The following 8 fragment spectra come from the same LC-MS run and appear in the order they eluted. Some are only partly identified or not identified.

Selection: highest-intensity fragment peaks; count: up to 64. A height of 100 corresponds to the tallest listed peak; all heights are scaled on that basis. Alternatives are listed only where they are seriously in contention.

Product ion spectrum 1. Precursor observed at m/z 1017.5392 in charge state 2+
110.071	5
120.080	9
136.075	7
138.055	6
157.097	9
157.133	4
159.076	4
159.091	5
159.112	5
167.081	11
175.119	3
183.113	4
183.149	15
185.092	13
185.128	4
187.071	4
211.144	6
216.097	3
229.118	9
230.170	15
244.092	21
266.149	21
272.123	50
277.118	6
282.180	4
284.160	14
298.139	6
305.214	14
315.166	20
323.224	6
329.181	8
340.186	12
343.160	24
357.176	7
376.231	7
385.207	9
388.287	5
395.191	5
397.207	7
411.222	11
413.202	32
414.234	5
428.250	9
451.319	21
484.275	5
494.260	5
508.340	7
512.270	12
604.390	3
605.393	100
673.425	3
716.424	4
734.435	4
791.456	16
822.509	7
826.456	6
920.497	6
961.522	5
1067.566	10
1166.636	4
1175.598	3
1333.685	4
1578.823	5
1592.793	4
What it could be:
#1 VGDAIPSVEVFEGEPGK[TMTpro] (prob. 99%)
Explained peaks: 451.319 y1 +K[TMTpro], 508.340 y2 +G, 605.393 y3 +P, 734.435 y4 +E, 791.456 y5 +G, 920.497 y6 +E, 1067.566 y7 +F, 1166.636 y8 +V, 1578.823 y12, 157.097 b2 +VG, 272.123 b3 +D, 343.160 b4 +A, 716.424 y4-H2O, 315.166 a4, 244.092 GDA internal, 266.149 PSV-H2O internal, 282.180 AIP internal, 284.160 PSV internal, 357.176 GDAI internal, 397.207 DAIP internal, 413.202 PSVE internal, 512.270 PSVEV internal, 120.080 imm(F), 305.214 whole tag

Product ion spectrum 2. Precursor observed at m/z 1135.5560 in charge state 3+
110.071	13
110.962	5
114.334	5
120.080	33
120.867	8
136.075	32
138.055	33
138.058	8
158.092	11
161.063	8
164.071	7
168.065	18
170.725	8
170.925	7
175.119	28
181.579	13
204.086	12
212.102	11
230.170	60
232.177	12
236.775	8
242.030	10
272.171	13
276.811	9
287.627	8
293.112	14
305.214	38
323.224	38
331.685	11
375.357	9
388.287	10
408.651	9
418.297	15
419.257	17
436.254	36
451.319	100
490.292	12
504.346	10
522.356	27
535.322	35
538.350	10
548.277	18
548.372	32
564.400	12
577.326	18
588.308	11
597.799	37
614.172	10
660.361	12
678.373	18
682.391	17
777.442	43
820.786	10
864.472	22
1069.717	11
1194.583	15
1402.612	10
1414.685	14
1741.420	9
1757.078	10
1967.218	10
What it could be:
#1 [TMTpro]-NASTVSSNEYEFIELNNQDEEYAK[TMTpro] picked at isotope +2 (prob. 90%)
Explained peaks: 451.319 y1 +K[TMTpro], 522.356 y2 +A, 1414.685 y9, 419.257 b1 +[TMTpro]-N, 490.292 b2 +A, 577.326 b3 +S, 678.373 b4 +T, 777.442 b5 +V, 864.472 b6 +S, 1194.583 b9 +SNE, 504.346 y2-H2O, 660.361 b4-H2O, 120.080 imm(F), 136.075 imm(Y), 305.214 whole tag

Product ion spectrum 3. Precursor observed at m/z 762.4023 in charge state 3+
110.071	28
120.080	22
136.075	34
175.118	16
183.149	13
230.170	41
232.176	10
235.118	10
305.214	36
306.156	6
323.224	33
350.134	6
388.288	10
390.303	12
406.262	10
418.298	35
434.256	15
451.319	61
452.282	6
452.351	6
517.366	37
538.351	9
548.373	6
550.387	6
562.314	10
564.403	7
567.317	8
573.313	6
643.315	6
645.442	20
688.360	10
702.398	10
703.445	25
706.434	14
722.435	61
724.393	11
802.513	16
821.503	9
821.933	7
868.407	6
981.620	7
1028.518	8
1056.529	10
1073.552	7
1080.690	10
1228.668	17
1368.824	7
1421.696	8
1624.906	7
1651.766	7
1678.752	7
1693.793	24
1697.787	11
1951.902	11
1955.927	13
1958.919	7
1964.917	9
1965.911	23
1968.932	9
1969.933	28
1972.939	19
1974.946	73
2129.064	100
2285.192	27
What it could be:
#1 [TMTpro]-EGAFSNFPISEETVK[TMTpro] and a sodium ion in place of a proton (+21.982 Da), position not fixed by the fragments (prob. 40%)
#2 other (prob. 60%)
Explained peaks: 451.319 y1 +K[TMTpro], 550.387 y2 +V, 1228.668 y8, 434.256 b1 +[TMTpro]-E, 562.314 b3 +GA, 406.262 a1, 2285.192 prec, 120.080 imm(F), 305.214 whole tag

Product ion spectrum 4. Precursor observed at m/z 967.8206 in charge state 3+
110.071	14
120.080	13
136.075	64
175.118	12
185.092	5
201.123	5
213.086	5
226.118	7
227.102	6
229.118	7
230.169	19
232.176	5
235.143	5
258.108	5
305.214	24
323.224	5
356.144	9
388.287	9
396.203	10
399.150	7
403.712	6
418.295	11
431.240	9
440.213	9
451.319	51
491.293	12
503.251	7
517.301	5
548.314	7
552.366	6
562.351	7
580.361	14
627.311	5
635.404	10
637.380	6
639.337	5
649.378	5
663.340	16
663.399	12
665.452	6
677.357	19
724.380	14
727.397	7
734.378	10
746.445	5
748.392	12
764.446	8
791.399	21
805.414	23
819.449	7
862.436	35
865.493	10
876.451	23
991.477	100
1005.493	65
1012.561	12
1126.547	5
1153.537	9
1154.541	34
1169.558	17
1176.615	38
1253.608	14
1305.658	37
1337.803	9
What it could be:
#1 [TMTpro]-RGIDDSLDEIPDGEMPQVDHLVF (prob. 35%)
#2 other (prob. 65%)
Explained peaks: 746.445 b4, 431.240 b5++ +D, 1176.615 b8 +SLD, 1305.658 b9 +E, 1253.608 y11-H2O, 627.311 y11-H2O++, 110.071 imm(H), 120.080 imm(F), 305.214 whole tag

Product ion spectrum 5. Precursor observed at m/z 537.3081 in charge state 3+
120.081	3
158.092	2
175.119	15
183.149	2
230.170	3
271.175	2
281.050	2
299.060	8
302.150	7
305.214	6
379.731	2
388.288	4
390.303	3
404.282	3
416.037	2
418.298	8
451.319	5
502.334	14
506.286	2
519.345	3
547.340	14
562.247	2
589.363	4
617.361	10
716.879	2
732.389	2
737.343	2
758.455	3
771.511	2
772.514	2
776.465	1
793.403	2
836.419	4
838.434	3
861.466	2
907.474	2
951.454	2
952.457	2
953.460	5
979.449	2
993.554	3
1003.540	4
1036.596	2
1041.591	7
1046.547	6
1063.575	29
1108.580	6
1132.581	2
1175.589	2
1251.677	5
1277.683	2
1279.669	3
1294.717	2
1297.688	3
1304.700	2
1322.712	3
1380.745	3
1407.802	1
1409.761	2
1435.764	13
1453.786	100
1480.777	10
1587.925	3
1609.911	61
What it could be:
#1 [TMTpro]-LEPLVDDLTLR and a sodium ion in place of a proton (+21.982 Da), position not fixed by the fragments (prob. 90%)
Explained peaks: 175.119 y1 +R, 502.334 y4 +LTL, 617.361 y5 +D, 1063.575 y9, 418.298 b1 +[TMTpro]-L, 547.340 b2 +E, 993.554 b6, 1108.580 b7 +D, 1322.712 b9 +LT, 158.092 y1-NH3, 271.175 y2-NH3, 737.343 y6-NH3, 836.419 y7-NH3, 1046.547 y9-NH3, 1175.589 y10-NH3, 1304.700 b9-H2O, 390.303 a1, 519.345 a2, 1294.717 a9, 1609.911 prec, 562.247 PLVD[Cation:Na]D internal, 305.214 whole tag

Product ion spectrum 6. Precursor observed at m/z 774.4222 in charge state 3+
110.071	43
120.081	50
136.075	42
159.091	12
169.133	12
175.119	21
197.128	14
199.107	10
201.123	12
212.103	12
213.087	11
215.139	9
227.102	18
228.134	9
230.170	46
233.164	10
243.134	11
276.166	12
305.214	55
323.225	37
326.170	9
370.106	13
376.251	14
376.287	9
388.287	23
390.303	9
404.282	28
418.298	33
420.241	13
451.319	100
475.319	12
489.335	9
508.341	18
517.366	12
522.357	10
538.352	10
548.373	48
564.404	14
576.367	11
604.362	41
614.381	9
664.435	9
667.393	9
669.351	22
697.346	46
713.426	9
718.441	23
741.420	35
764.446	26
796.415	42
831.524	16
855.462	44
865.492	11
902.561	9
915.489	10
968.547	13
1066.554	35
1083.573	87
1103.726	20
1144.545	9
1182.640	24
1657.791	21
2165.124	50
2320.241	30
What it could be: unidentified

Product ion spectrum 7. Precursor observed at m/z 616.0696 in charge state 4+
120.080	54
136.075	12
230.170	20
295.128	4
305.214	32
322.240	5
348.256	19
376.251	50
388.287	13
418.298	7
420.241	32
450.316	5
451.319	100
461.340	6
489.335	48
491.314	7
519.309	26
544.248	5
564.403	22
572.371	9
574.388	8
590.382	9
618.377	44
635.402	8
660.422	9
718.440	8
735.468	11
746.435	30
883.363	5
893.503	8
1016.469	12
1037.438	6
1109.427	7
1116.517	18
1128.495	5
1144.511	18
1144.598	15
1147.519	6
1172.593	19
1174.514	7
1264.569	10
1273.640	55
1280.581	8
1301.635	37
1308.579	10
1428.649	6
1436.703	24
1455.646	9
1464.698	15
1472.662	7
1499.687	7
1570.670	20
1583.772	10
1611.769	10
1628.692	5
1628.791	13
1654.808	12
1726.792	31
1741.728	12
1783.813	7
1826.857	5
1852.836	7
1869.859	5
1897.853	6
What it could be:
#1 [TMTpro]-ALEQFLQEYFDGNLK[TMTpro] + a calcium ion in place of two protons (+37.947 Da) (site open) (prob. 90%)
Explained peaks: 451.319 y1 +K[TMTpro], 564.403 y2 +L, 735.468 y4 +GN, 376.251 b1 +[TMTpro]-A, 489.335 b2 +L, 618.377 b3 +E, 746.435 b4 +Q, 893.503 b5 +F, 1301.635 b8 +LQE[Cation:Ca], 1464.698 b9 +Y, 1611.769 b10 +F, 1726.792 b11 +D, 1783.813 b12 +G, 1897.853 b13 +N, 718.440 y4-NH3, 1826.857 y12-NH3, 348.256 a1, 461.340 a2, 590.382 a3, 1273.640 a8, 1436.703 a9, 1583.772 a10, 1869.859 a13, 120.080 imm(F), 136.075 imm(Y), 305.214 whole tag

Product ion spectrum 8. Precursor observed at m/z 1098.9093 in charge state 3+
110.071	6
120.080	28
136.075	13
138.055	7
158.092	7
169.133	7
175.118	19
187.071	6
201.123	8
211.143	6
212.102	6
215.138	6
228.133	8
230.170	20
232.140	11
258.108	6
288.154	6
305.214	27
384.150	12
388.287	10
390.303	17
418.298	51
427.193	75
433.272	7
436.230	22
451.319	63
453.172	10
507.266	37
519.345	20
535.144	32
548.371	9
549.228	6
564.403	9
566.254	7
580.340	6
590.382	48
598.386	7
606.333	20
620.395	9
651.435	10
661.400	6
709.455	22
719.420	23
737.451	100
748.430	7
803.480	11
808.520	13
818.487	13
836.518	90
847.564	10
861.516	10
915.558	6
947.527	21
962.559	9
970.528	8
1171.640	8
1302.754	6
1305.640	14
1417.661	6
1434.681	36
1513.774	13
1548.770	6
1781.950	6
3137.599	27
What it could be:
#1 [TMTpro]-IGWSLTTSGM[Oxidation]LLGEEEFSYGYSLK[TMTpro] picked at isotope +2 (prob. 85%)
#2 other (prob. 15%)
Explained peaks: 451.319 y1 +K[TMTpro], 564.403 y2 +L, 651.435 y3 +S, 418.298 b1 +[TMTpro]-I, 661.400 b3 +GW, 748.430 b4 +S, 861.516 b5 +L, 962.559 b6 +T, 390.303 a1, 120.080 imm(F), 136.075 imm(Y), 305.214 whole tag

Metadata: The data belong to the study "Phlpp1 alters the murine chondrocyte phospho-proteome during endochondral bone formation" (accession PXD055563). Species: Mus musculus. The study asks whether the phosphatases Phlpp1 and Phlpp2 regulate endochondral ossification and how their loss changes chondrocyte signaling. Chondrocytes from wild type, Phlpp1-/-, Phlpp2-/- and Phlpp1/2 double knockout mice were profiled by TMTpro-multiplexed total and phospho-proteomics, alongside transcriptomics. Recorded for this sample: material: chondrocytes; extract: total protein (unenriched); fraction: 01. Peptides were generated by digestion with trypsin. Instrument used: Orbitrap Fusion Lumos.